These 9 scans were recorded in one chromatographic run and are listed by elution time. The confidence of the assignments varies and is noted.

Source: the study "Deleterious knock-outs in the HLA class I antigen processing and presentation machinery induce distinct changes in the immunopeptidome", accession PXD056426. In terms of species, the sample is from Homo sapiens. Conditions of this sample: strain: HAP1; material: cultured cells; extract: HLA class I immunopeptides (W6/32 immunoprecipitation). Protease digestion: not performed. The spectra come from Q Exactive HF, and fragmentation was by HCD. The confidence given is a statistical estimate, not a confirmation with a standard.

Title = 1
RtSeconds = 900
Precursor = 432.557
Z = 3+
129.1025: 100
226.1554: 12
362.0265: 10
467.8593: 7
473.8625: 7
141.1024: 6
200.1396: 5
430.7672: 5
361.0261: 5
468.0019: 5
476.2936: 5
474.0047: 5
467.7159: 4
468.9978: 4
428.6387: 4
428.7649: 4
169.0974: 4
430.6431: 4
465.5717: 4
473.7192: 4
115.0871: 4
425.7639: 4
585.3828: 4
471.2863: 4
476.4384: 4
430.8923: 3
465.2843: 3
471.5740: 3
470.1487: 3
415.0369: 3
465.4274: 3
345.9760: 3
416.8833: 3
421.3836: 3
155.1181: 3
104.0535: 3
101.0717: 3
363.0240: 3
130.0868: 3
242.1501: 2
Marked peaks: none
Best match: none found

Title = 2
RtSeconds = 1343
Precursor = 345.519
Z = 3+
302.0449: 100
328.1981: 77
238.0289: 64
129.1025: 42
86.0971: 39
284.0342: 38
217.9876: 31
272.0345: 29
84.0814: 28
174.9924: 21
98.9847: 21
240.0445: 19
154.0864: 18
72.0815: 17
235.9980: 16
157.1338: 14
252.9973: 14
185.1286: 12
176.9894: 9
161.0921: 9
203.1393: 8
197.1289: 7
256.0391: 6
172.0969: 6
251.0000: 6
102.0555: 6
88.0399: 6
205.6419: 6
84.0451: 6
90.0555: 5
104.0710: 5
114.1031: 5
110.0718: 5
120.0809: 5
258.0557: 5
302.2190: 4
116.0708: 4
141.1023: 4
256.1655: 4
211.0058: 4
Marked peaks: none
Best match: none found

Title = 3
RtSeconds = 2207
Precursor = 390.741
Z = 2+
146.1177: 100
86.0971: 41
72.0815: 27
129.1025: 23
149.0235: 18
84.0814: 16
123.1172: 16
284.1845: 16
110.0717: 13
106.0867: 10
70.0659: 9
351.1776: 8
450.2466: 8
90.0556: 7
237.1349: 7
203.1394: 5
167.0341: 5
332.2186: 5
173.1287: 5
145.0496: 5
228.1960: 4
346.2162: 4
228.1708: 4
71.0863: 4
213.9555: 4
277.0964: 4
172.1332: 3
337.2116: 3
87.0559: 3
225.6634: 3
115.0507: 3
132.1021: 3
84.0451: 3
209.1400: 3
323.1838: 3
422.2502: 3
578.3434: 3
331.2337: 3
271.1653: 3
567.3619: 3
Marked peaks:
  90.06 y1+ +A
  203.14 y2+ +L
  331.23 y3+ +K
  567.36 y5+ +HV
  284.18 y5++
  115.05 b2+ +GG
  351.18 b4+ +VH
  450.25 b5+ +V
  578.34 b6+ +K
  346.22 b7++ +L
  337.21 b7-H2O++
  87.06 a2+
  323.18 a4+
  422.25 a5+
  72.08 imm(V)
  84.08 imm(K-NH3)
  86.10 imm(L/I)
  110.07 imm(H)
Best match: GGVHVKLA (very likely)
Intensity explained: 41%; Bond coverage: 6 of 7; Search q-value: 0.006; Protein: Creatine kinase M-type (CKM, P06732); Position in protein: 293-300; Organism: Homo sapiens

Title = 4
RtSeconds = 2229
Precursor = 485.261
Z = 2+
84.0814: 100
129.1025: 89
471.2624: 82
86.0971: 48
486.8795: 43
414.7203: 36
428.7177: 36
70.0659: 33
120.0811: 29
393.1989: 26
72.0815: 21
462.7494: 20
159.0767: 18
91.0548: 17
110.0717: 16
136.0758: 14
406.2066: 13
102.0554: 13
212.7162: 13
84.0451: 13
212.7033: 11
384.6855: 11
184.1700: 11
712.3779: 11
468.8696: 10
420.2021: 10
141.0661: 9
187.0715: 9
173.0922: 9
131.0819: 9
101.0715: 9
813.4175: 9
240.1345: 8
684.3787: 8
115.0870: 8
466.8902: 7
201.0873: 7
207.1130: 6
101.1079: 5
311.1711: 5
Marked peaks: none
Best match: unidentified

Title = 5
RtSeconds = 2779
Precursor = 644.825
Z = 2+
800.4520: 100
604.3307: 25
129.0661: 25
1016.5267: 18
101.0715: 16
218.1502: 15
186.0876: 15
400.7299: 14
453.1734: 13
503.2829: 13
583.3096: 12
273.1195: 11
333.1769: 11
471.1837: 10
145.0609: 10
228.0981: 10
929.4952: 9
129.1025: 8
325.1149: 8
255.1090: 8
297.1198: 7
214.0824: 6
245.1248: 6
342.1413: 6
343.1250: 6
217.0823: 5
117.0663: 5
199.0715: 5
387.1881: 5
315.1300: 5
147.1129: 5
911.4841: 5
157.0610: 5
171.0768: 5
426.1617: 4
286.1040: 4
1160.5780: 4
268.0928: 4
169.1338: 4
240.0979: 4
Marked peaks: none
Best match: no reliable match

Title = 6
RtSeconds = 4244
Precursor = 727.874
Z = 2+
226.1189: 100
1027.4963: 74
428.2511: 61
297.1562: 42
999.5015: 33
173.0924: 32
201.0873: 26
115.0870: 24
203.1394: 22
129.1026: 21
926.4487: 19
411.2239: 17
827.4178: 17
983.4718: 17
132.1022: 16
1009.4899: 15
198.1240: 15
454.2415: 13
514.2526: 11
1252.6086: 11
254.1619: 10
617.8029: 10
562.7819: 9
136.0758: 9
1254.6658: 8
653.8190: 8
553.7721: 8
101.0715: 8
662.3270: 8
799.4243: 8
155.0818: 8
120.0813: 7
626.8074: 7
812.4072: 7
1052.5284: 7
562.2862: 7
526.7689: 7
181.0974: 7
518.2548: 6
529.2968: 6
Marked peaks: none
Best match: unassigned

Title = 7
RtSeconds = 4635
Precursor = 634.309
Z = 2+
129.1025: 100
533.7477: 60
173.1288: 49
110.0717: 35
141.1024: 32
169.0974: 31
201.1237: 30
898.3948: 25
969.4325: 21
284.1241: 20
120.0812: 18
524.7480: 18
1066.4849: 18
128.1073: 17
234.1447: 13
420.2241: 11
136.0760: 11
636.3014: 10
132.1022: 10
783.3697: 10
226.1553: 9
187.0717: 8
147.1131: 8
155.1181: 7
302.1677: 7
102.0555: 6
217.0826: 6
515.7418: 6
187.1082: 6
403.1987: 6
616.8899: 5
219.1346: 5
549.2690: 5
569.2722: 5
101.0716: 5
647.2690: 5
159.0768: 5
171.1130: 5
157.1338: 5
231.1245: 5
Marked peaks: none
Best match: unidentified

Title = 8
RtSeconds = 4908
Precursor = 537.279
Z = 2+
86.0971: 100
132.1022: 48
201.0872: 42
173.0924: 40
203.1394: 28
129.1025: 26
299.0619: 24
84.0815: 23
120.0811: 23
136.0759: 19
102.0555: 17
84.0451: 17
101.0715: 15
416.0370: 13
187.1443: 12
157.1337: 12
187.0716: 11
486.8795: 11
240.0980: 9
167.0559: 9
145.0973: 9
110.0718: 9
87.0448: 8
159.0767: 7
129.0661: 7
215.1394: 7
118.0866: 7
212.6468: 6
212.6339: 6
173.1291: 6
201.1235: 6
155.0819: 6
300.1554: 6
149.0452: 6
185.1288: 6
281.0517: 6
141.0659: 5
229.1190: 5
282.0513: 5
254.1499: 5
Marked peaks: none
Best match: unidentified

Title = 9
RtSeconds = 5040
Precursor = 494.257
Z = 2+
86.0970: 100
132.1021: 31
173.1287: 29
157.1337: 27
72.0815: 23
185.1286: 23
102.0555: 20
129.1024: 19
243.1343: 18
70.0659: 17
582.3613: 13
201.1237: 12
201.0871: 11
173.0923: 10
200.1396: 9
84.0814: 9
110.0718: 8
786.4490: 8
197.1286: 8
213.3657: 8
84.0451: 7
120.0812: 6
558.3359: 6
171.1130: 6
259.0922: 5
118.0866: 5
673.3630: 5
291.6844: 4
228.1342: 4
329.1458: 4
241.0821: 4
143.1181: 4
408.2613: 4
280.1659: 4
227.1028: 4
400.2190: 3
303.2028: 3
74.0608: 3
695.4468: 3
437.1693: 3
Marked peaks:
  132.10 y1+ +I
  201.09 b2+ +AE
  329.15 b4+ +AG
  243.13 y2-H2O+
  173.09 a2+
  143.12 internal GL-CO
  171.11 internal GL
  228.13 internal AGV
  241.08 internal EE-H2O
  259.09 internal EE
  72.08 imm(V)
  84.05 imm(E-H2O)
  86.10 imm(L/I)
  102.06 imm(E)
Best match: AEAGVGLEEI (toss-up)